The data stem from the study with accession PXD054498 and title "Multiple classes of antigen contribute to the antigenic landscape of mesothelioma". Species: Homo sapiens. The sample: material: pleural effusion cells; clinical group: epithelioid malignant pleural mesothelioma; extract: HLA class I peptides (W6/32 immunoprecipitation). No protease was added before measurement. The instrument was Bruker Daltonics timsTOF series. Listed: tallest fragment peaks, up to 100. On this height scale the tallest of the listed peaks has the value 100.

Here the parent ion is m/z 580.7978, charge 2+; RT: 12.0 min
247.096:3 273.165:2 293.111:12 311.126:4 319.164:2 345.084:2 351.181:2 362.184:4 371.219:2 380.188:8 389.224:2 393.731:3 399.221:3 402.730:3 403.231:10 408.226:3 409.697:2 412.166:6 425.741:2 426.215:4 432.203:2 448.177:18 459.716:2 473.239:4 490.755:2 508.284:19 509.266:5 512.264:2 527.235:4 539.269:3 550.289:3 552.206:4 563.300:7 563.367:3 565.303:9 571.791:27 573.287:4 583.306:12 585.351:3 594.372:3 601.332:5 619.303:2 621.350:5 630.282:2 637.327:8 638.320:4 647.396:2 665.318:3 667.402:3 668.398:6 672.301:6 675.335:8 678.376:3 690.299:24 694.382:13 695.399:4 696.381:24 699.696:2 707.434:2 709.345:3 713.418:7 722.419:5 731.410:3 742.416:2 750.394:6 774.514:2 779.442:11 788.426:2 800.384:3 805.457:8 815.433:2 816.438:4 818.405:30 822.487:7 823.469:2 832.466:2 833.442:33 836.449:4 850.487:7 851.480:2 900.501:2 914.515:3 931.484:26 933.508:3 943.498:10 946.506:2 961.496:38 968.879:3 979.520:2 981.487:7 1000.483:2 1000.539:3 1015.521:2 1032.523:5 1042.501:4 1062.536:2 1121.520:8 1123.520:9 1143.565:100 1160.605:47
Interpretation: QTIKEIHEY 99%
Modifications: none | Elemental formula: C52H81N13O17 | Precursor error: -5.4 ppm | Share of listed intensity explained: 49% | Protein's organism: Homo sapiens | Precursor neutral mass: 1159.581 Da
Matched peaks:
mz,ion
311.126,y2
448.177,y3
690.299,y5
818.405,y6
409.697,y6++
931.484,y7
1032.523,y8
713.418,b6
850.487,b7
425.741,b7++
979.520,b8
293.111,y2-H2O
672.301,y5-H2O
800.384,y6-H2O
1015.521,y8-NH3
583.306,b5-NH3
695.399,b6-H2O
696.381,b6-NH3
832.466,b7-H2O
833.442,b7-NH3
961.496,b8-H2O
822.487,a7
571.791,prec-H2O++
1160.605,prec
362.184,EIH-H2O internal
380.188,EIH internal
508.284,KEIH internal
851.480,b7 isotope